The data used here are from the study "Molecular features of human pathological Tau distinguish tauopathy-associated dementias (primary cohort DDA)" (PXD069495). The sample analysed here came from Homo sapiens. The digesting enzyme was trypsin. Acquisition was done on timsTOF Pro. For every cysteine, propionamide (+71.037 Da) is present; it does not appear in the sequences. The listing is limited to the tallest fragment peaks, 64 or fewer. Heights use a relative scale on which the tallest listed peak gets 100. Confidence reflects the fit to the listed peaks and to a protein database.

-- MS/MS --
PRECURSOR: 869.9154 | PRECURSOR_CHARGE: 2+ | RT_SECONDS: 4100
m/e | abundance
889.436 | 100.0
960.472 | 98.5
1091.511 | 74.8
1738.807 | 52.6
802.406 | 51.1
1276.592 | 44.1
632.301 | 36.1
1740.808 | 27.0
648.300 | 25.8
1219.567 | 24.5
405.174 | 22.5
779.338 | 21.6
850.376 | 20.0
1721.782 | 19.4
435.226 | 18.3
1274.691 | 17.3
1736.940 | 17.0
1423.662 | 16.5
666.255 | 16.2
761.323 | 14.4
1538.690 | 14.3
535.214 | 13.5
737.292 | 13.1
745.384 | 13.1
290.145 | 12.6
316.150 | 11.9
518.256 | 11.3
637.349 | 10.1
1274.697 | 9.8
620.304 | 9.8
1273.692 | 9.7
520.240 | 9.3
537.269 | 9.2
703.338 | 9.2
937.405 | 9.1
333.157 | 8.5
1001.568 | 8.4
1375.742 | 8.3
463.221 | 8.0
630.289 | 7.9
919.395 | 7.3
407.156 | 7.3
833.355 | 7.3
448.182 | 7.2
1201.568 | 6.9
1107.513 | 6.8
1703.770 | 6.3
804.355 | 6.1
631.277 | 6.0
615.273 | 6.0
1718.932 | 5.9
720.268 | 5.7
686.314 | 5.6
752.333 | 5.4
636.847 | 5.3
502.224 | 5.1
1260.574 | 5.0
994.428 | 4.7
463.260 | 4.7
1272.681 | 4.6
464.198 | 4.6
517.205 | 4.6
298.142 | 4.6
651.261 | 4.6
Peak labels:
290.145 y2 +DR
405.174 y3 +D
518.256 y4 +I
632.301 y5 +N
745.384 y6 +L
802.406 y7 +G
889.436 y8 +S
960.472 y9 +A
1091.511 y10 +M
1219.567 y11 +Q
1276.592 y12 +G
1423.662 y13 +F
1538.690 y14 +D
316.150 b3 +ISD
463.221 b4 +F
520.240 b5 +G
648.300 b6 +Q
779.338 b7 +M
850.376 b8 +A
937.405 b9 +S
994.428 b10 +G
1107.513 b11 +L
615.273 y5-17
1201.568 y11-18
804.355 y15-18^2+
298.142 b3-18
502.224 b5-18
630.289 b6-18
631.277 b6-17
761.323 b7-18
833.355 b8-17
919.395 b9-18
435.226 a4
620.304 a6
1738.807 precursor
333.157 int. FGQ
407.156 int. SDFG
448.182 int. DFGQ
464.198 int. FGQM
Candidate: ISDFGQMASGLNIDDR
Confidence: secure, 99%
Modified residues: none | Formula: C72H115N21O27S | Theoretical neutral mass: 1737.7992 Da | Mass error: +9.8 ppm | Matched intensity: 77% | Bond coverage: 13 of 15 | Order taken from the database: I1-S2, D15-R16